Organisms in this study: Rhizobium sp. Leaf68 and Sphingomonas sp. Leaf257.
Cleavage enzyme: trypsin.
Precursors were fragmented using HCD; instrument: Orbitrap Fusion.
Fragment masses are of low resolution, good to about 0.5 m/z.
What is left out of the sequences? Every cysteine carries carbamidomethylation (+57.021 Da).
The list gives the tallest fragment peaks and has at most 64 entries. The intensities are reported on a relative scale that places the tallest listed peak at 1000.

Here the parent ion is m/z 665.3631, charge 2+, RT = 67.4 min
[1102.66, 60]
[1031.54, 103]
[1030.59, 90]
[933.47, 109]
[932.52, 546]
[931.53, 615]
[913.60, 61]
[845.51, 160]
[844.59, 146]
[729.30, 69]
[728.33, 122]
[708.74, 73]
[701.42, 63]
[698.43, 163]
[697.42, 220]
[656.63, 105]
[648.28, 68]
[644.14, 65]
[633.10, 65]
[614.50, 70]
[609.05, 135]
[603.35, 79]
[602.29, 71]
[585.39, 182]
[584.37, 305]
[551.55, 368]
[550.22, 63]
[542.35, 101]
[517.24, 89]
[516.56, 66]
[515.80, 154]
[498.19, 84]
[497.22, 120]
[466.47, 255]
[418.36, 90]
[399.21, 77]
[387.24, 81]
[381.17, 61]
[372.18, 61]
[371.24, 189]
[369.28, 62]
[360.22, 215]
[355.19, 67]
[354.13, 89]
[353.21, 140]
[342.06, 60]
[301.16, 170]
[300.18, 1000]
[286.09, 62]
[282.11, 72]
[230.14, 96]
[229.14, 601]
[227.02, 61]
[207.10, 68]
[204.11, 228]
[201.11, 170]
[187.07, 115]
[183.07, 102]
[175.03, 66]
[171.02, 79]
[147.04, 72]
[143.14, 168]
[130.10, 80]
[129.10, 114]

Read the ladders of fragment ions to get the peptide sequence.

In neutral form, the 2+ precursor at m/z 665.3631 has a mass of 1328.712 Da.

y ions, from the C-terminus, starting at water plus a proton (19.018):
y1 147.04: +128.02 = K/Q
y2 204.11: +57.07 = G
y(n) 360.22: +156.11 = possibly R, or G + V
y(n) 497.22: +137.00 = H
y(n) 584.37: +87.15 = S
y(n) 697.42: +113.05 = L/I
y(n) 844.59: +147.17 = F
y(n) 931.53: +86.94 = S
y(n) 1030.59: +99.06 = V
The whole peptide (MH+) lies 299.13 above the last y ion, matching possibly L/I + W

In the b series, reading runs from the N-terminus and begins at a proton (1.007):
b2 229.14: +228.13 = possibly D + L/I, or E + V, or M + P, or N + N
b3 300.18: +71.04 = A
b4 399.21: +99.03 = V

What the steps support is [228.13]AVSFLSH[156.11]G(K/Q); they leave the rest open. L stands for leucine or isoleucine, which have the same mass.

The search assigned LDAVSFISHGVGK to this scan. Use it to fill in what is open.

- LD: calculated 228.111, observed 228.13
- GV: calculated 156.090, observed 156.11
The whole peptide comes to 1328.709 Da, against 1328.712 measured.

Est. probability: 99%
Fragment matches: 129.10: y1-18; 147.04: y1; 187.07: y2-17; 201.11: a2; 204.11: y2; 229.14: b2; 282.11: b3-18; 300.18: b3; 360.22: y4; 371.24: a4; 381.17: b4-18; 399.21: b4; 466.47: y9^2; 497.22: y5; 515.80: y10^2; 542.35: y11-18^2; 551.55: y11^2; 584.37: y6; 609.05: y12^2; 656.63: precursor-18^2; 697.42: y7; 728.33: b7-18; 729.30: b7-18 isotope; 844.59: y8; 913.60: y9-18; 931.53: y9; 1030.59: y10